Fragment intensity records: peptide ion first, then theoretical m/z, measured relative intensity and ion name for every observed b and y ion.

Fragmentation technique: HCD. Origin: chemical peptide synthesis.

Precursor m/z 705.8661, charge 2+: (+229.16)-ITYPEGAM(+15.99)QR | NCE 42
• (343.254,100) <b1+>
• (175.119,84) <y1+>
• (444.302,72) <b2+>
• (607.365,49) <b3+>
• (303.178,38) <y2+>
• (890.482,12) <b6+>
• (833.461,9) <b5+>
• (961.519,8) <b7+>
• (578.271,2) <y5+>
• (804.367,2) <y7+>
• (704.418,1) <b4+>
• (707.314,1) <y6+>

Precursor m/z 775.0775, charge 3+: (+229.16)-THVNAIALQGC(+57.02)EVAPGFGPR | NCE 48
• (341.198,100) <b4++>
• (376.716,53) <b5++>
• (468.277,51) <b2+>
• (284.176,13) <b3++>
• (331.218,13) <b1+>
• (681.388,12) <b4+>
• (234.642,11) <b2++>
• (567.345,11) <b3+>
• (752.425,10) <b5+>
• (630.336,9) <y6+>
• (701.373,5) <y7+>
• (175.119,4) <y1+>
• (329.193,4) <y3+>
• (800.441,4) <y8+>
• (272.172,3) <y2+>
• (865.509,3) <b6+>
• (433.258,2) <b6++>
• (468.777,2) <b7++>
• (476.262,2) <y4+>
• (533.283,2) <y5+>
• (936.546,2) <b7+>
• (1146.536,2) <y11+>
• (929.484,1) <y9+>

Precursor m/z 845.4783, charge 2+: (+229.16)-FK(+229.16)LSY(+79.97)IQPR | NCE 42
• (272.172,100) <y2+>
• (175.119,56) <y1+>
• (589.325,44) <b5++>
• (467.810,41) <b4++>
• (734.497,40) <b2+>
• (377.239,32) <b1+>
• (847.581,23) <b3+>
• (956.460,23) <y7+>
• (709.896,21) <b7++>
• (934.613,21) <b4+>
• (400.230,20) <y3+>
• (513.314,15) <y4+>
• (645.867,13) <b6++>
• (843.376,12) <y6+>
• (756.344,10) <y5+>
• (1418.785,9) <b7+>

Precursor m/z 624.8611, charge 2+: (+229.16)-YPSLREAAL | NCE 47
• (393.234,100) <b1+>
• (577.318,60) <b3+>
• (856.489,30) <y8+>
• (559.320,29) <y5+>
• (280.164,27) <y5++>
• (132.102,22) <y1+>
• (690.402,18) <b4+>
• (203.139,15) <y2+>
• (423.755,13) <b5++>
• (672.404,10) <y6+>
• (490.286,6) <b2+>
• (759.436,6) <y7+>
• (488.277,5) <b6++>
• (523.795,2) <b7++>

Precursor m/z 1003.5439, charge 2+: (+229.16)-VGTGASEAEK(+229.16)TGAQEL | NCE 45
• (329.239,100) <b1+>
• (386.260,61) <b2+>
• (544.329,39) <b4+>
• (487.308,38) <b3+>
• (831.441,35) <b7+>
• (615.366,26) <b5+>
• (702.398,22) <b6+>
• (902.478,21) <b8+>
• (1031.521,15) <b9+>
• (132.102,9) <y1+>
• (975.567,6) <y7+>
• (694.893,4) <b10++>
• (773.927,4) <b12++>
• (745.417,2) <b11++>
• (1104.610,2) <y8+>
• (1391.722,2) <y11+>
• (1304.690,1) <y10+>

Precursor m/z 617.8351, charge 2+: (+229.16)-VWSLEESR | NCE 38
• (262.151,100) <y2+>
• (329.239,58) <b1+>
• (175.119,38) <y1+>
• (906.432,37) <y7+>
• (602.350,32) <b3+>
• (844.477,32) <b5+>
• (391.194,25) <y3+>
• (715.434,21) <b4+>
• (973.519,19) <b6+>
• (515.318,17) <b2+>
• (720.352,14) <y6+>
• (1060.551,7) <b7+>
• (633.320,5) <y5+>
• (520.236,4) <y4+>

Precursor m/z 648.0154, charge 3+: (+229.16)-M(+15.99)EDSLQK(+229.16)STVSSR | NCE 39
• (661.385,100) <y10++>
• (175.119,46) <y1+>
• (783.420,28) <y12++>
• (718.899,19) <y11++>
• (636.331,16) <y6+>
• (561.327,13) <y8++>
• (617.869,13) <y9++>
• (349.183,9) <y3+>
• (497.298,8) <y7++>
• (448.251,7) <y4+>
• (549.299,7) <y5+>
• (653.857,7) <b7++>
• (262.151,6) <y2+>
• (708.307,6) <b4+>
• (747.897,5) <b9++>
• (377.206,4) <b1+>
• (797.432,4) <b10++>
• (884.464,4) <b12++>
• (1565.833,4) <y12+>
• (697.374,3) <b8++>
• (993.589,3) <y7+>
• (506.248,2) <b2+>
• (821.391,2) <b5+>
• (840.948,2) <b11++>
• (1121.648,2) <y8+>

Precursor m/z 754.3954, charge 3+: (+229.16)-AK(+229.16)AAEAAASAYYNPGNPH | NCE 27
• (253.130,100) <y2+>
• (732.417,64) <b11++>
• (870.970,63) <b13++>
• (650.885,51) <b10++>
• (521.247,45) <y5+>
• (571.850,34) <b8++>
• (615.366,33) <b9++>
• (813.948,30) <b12++>
• (536.332,27) <b7++>
• (156.077,17) <y1+>
• (500.813,17) <b6++>
• (1005.028,17) <b16++>
• (465.295,16) <b5++>
• (635.290,8) <y6+>
• (948.007,6) <b15++>
• (367.172,5) <y3+>
• (400.773,5) <b4++>
• (798.353,5) <y7+>
• (961.416,4) <y8+>
• (1142.693,4) <b8+>
• (365.255,3) <b3++>
• (424.194,3) <y4+>
• (1032.453,3) <y9+>
• (1053.555,3) <b17++>
• (1071.656,3) <b7+>
• (1119.485,3) <y10+>
• (1300.763,3) <b10+>
• (929.582,2) <b5+>
• (1000.619,2) <b6+>
• (1190.522,2) <y11+>
• (1229.725,2) <b9+>
• (1463.826,2) <b11+>
• (301.207,1) <b1+>
• (329.736,1) <b2++>
• (919.496,1) <b14++>
• (1626.889,1) <b12+>
• (1740.932,1) <b13+>